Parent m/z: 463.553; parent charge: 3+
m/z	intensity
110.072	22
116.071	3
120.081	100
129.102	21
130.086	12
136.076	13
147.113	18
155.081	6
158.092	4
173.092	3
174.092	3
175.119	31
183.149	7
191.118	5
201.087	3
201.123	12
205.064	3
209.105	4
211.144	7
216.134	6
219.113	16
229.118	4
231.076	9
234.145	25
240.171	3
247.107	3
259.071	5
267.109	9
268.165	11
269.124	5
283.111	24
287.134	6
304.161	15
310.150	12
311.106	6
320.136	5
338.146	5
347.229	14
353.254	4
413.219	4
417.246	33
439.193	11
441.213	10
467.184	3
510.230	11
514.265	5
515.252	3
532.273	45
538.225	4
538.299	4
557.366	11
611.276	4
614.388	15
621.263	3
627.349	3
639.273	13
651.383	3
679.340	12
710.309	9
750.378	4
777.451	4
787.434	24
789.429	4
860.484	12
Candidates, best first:
#1 TAHEAEAFDIER - 0.99
Formula: C59H89N17O22
Calculated monoisotopic mass: 1387.6368 Da
Explained intensity: 57%
Cleavages seen: 10 of 11
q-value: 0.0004
Residues the ladder does not order: T1-A2
Fragment annotation: imm H = 110.072; imm F = 120.081; b2-H2O = 155.081; y1-NH3 = 158.092; b2 = 173.092; y1 = 175.119; internal-AF-CO = 191.118; internal-EA = 201.087; internal-DI-CO = 201.123; internal-AH = 209.105; internal-AF = 219.113; internal-DI = 229.118; internal-HE = 267.109; y2-NH3 = 287.134; y2 = 304.161; b3 = 310.150; internal-AHE-H2O = 320.136; internal-AHE = 338.146; y3 = 417.246; b4 = 439.193; b5 = 510.230; y4-H2O = 514.265; y4 = 532.273; a6 = 611.276; b6-H2O = 621.263; b6 = 639.273; y5 = 679.340; b7 = 710.309; y6 = 750.378

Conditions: Species in the dataset: Spodoptera frugiperda and Trichoplusia ni. Conditions of this sample: strain: Sf21; material: cells; extract: tryptic peptides, high pH reversed-phase prefractionated; method: MaxQuant Andromeda peak list, HCD FTMS. Proteins were proteolysed with trypsin. Fragments with a clear isotope pattern were recalculated as singly charged ions.